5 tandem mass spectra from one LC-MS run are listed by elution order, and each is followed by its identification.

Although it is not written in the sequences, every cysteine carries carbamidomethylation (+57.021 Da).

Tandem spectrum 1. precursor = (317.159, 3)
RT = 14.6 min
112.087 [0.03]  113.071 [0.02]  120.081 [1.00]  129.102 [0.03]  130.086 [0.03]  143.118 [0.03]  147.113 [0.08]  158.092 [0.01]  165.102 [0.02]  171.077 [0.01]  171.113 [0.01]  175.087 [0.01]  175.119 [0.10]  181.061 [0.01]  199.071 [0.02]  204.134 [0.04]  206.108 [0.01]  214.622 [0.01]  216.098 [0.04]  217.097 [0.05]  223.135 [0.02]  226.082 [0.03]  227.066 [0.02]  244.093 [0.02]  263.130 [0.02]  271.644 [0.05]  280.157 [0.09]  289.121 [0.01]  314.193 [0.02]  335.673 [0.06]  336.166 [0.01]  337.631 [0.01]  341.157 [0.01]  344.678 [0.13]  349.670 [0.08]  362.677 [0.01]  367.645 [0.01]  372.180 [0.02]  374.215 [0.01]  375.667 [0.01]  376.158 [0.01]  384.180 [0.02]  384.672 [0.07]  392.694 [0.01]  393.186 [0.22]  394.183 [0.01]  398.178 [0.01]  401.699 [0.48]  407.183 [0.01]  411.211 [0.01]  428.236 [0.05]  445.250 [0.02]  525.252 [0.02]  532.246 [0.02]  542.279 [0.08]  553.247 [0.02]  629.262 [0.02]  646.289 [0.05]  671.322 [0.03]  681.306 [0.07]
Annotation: y1 175.119, y3 2+ 223.135, y4 2+ 280.157, y5 2+ 344.678, y6 2+ 401.699, y1-NH3 158.092, y2-NH3 314.193, y3-NH3 428.236, y3-NH3 2+ 214.622, y4-NH3 542.279, y4-NH3 2+ 271.644, y5-NH3 671.322, y5-H2O 2+ 335.673, y5-NH3 2+ 336.166, y6-H2O 2+ 392.694, y6-NH3 2+ 393.186, int(NE-CO) 216.098, int(NE-H2O) 226.082, int(NE) 244.093, immonium R-NH3 112.087, immonium F 120.081
Peptide call: FNENNRR
Estimated confidence: firm, 99%
Backbone bonds with an ion: 5 of 6

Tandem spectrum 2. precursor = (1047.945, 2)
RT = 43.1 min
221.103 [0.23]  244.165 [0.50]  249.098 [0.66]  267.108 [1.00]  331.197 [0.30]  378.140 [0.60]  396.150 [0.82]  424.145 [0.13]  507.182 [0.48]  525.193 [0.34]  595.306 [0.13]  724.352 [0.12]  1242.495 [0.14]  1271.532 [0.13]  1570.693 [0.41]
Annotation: y2 244.165, y3 331.197, y5 595.306, y6 724.352, y14 1570.693, b2 267.108, b3 396.150, b4 525.193, b11 1242.495, b2-H2O 249.098, b3-H2O 378.140, b4-H2O 507.182
Peptide call: EHEEPTTSEMAEETYSPK
Estimated confidence: firm, 99%
Backbone bonds with an ion: 8 of 17

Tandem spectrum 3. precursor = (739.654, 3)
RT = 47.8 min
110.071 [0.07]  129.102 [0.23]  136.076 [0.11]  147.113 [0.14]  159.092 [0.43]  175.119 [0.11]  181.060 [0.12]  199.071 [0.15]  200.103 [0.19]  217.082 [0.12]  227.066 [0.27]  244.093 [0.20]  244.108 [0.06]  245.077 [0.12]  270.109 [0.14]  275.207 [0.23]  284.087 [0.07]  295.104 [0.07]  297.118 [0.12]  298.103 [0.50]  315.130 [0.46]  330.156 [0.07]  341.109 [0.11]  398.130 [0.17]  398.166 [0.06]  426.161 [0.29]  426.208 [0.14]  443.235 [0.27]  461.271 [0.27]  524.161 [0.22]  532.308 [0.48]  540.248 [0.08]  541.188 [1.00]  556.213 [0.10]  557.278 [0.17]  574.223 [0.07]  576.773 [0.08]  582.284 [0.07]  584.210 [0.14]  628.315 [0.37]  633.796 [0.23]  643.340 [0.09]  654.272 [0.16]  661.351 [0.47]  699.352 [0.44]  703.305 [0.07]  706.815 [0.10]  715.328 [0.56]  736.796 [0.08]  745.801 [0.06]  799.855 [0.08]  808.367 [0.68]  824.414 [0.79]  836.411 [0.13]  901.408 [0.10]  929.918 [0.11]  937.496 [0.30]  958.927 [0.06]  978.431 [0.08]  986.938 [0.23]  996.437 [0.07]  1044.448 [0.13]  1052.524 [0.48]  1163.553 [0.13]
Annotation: y1 175.119, y4 443.235, y5 557.278, y6 628.315, y7 699.352, y8 836.411, y9 996.437, y10 2+ 576.773, y11 2+ 633.796, y12 2+ 715.328, y13 2+ 808.367, y14 2+ 901.408, y15 2+ 929.918, y17 2+ 986.938, y18 2+ 1044.448, b2 245.077, y4-NH3 426.208, y5-NH3 540.248, y12-NH3 2+ 706.815, y13-NH3 2+ 799.855, y17-NH3 2+ 978.431, b2-H2O 227.066, b3-H2O 284.087, b4-H2O 341.109, b5-H2O 398.130, b6-H2O 584.210, a2 217.082, int(GW) 244.108, immonium H 110.071, immonium Y 136.076, immonium W 159.092
Peptide call: EDGGGWWYNRCHAANPNGR
Estimated confidence: firm, 99%
Backbone bonds with an ion: 15 of 18

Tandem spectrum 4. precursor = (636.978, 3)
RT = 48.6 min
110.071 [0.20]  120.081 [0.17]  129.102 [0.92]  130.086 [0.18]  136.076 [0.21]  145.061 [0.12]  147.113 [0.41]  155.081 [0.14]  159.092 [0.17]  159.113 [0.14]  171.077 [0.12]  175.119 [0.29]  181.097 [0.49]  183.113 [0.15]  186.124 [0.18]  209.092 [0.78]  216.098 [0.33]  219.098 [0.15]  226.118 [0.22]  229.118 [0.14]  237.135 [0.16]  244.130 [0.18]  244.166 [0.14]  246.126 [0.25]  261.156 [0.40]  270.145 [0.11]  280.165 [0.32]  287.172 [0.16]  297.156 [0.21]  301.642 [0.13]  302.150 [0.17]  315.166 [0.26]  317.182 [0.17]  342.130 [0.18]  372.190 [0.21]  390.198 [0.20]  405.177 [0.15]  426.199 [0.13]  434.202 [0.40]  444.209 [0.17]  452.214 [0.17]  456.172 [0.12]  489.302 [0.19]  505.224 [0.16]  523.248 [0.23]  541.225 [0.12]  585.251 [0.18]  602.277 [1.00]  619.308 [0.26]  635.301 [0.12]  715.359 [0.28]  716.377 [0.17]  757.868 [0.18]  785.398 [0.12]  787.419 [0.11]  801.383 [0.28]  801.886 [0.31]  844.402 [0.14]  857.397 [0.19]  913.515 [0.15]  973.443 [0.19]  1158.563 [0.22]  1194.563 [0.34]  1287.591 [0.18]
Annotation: y1 147.113, y2 261.156, y3 390.198, y4 505.224, y5 602.277, y5 2+ 301.642, y6 715.359, y7 844.402, y8 973.443, y10 1158.563, y14 2+ 757.868, y15 2+ 801.383, b2 209.092, b5 452.214, b6 523.248, b12 1194.563, y1-H2O 129.102, y1-NH3 130.086, y2-NH3 244.130, y3-H2O 372.190, y5-NH3 585.251, y11-H2O 2+ 635.301, b5-H2O 434.202, a2 181.097, a3 280.165, int(SG) 145.061, int(GK) 186.124, int(SGA) 216.098, int(VE) 229.118, int(EGK-H2O) 297.156, int(EGK) 315.166, int(PDE) 342.130, int(EGKE) 444.209, int(PDEN) 456.172, y15 2+ M+1 801.886
Peptide call: (pyro)-QPVSGAVEGKEELPDENK
Estimated confidence: firm, 99%
Backbone bonds with an ion: 14 of 17

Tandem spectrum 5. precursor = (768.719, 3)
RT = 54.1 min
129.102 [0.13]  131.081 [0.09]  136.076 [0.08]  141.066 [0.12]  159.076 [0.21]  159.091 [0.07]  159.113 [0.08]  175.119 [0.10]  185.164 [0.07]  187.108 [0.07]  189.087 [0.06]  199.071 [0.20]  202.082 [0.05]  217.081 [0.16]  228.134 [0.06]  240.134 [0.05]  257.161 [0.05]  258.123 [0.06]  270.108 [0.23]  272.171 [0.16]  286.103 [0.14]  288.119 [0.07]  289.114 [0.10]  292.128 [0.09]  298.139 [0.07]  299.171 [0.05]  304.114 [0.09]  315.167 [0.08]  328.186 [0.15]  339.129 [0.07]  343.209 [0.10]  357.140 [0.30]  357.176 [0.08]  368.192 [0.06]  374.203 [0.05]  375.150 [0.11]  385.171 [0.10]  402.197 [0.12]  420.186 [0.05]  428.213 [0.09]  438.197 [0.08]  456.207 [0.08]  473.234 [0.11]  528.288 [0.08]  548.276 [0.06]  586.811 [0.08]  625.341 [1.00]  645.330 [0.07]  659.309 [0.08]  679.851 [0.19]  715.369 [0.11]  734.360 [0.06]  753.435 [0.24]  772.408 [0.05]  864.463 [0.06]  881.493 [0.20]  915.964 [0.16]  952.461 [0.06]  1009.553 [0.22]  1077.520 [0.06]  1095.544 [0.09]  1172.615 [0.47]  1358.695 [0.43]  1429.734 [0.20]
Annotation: y1 175.119, y2 272.171, y3 343.209, y5 528.288, y6 625.341, y7 753.435, y8 881.493, y9 1009.553, y10 1172.615, y10 2+ 586.811, y11 1358.695, y11 2+ 679.851, y12 1429.734, y12 2+ 715.369, y16 2+ 915.964, b2 159.076, b3 288.119, b4 375.150, y8-NH3 864.463, b2-H2O 141.066, b3-H2O 270.108, b4-H2O 357.140, b5-H2O 456.207, a2 131.081, int(SV-CO) 159.113, int(SV) 187.108, int(SQ(deam)-CO) 189.087, int(SQ(deam)-H2O) 199.071, int(SN) 202.082, int(SQ(deam)) 217.081, int(NL) 228.134, int(QK) 257.161, int(AW) 258.123, int(SQ(deam)S-H2O) 286.103, int(SSN) 289.114, int(YQ) 292.128, int(NLA) 299.171, int(SQ(deam)S) 304.114, int(SNL) 315.167, int(SSNL) 402.197, int(YQQ) 420.186, immonium Y 136.076, immonium W 159.091
Peptide call: ASQ(deam)SVSSNLAWYQQKPGQAPR
Estimated confidence: firm, 99%
Backbone bonds with an ion: 15 of 20

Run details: Material from Homo sapiens was analysed. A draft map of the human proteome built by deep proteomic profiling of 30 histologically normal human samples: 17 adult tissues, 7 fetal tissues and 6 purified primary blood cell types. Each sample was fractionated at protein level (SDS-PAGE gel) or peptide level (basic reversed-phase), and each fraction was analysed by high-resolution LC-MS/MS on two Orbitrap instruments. Sample details: clinical group: histologically normal; time: adult; material: gallbladder; extract: basic reversed-phase peptide fractionation; method: basic reversed-phase fractionation, LTQ Orbitrap Elite; fraction: 11. The peptides come from proteins digested with trypsin. The spectra were recorded with HCD fragmentation.